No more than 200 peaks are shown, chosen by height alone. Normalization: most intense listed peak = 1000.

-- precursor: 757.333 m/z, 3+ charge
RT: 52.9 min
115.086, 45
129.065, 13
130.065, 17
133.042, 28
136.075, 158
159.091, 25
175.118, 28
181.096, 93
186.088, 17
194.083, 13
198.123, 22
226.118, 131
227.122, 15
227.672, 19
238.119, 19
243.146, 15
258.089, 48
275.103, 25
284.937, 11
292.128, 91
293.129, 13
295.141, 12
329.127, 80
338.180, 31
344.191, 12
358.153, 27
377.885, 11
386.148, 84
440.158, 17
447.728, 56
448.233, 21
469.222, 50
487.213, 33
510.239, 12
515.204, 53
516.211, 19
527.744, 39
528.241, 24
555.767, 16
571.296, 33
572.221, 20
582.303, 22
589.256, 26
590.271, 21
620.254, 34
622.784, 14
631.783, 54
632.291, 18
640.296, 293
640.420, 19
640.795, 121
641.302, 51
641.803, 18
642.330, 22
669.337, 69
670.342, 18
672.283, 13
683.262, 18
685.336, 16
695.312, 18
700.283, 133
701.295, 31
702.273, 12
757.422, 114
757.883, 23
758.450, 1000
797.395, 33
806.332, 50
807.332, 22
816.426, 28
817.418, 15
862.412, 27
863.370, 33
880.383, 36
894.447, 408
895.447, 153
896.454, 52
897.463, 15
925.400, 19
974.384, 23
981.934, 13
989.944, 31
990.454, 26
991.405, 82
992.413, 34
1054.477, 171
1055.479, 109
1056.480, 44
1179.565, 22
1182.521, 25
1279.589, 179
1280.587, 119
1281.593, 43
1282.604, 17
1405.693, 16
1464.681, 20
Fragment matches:
y1: 175.118
y2: 338.180
y3: 469.222
y4: 582.303
y5: 669.337
y6: 797.395
y7: 894.447
y7^2: 447.728
y8: 1054.477
y8^2: 527.744
y10: 1279.589
y10^2: 640.296
y16^2: 989.944
b2: 292.128
b5: 620.254
b6: 806.332
b8: 991.405
y10-NH3^2: 631.783
b2-NH3: 275.103
b8-NH3: 974.384
internal GQ: 186.088
internal QP-CO: 198.123
internal QP: 226.118
internal PC[+57.0215]: 258.089
internal PC[+57.0215]A: 329.127
internal QPC[+57.0215]: 386.148
internal PC[+57.0215]AW: 515.204
internal PC[+57.0215]AWGQ: 700.283
imm C(cam): 133.042
imm Y: 136.075
imm W: 159.091
internal QP 13C: 227.122
b2 13C: 293.129
y7^2 13C: 448.233
internal PC[+57.0215]AW 13C: 516.211
y8^2 13C: 528.241
y10^2 13C: 640.795
y10^2 13C2: 641.302
y10^2 13C3: 641.803
y5 13C: 670.342
b6 13C: 807.332
y7 13C: 895.447
y7 13C2: 896.454
y7 13C3: 897.463
y16^2 13C: 990.454
b8 13C: 992.413
y8 13C: 1055.479
y8 13C2: 1056.480
y10 13C: 1280.587
y10 13C2: 1281.593
y10 13C3: 1282.604
Interpretation: YQPC[+57.0215]AWGQPQC[+57.0215]PQSIMYR
Probability correct: 0.99
Alternative assignments: nothing close
Modified residues: carbamidomethylation on C4 and carbamidomethylation on C11; Elemental formula: C99H144N28O28S3; Theoretical neutral mass: 2268.9867 Da; Intensity explained: 63%; Bond coverage: 12 of 17; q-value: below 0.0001; Source protein: EMILIN-1 (EMILIN1, Q9Y6C2); Protein positions: 82-99; Species: Homo sapiens; Precursor neutral mass: 2268.977 Da; Residues the ladder does not order: Y1-Q2, P3-A5, G7-Q8, P9-Q10

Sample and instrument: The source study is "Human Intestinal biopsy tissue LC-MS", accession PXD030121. Sample from Homo sapiens. The sample: material: colon biopsy tissue; clinical group: severe ulcerative colitis; treatment: none (no infliximab history). The sample was digested using trypsin. MS/MS on Orbitrap Exploris 480, fragmentation by HCD.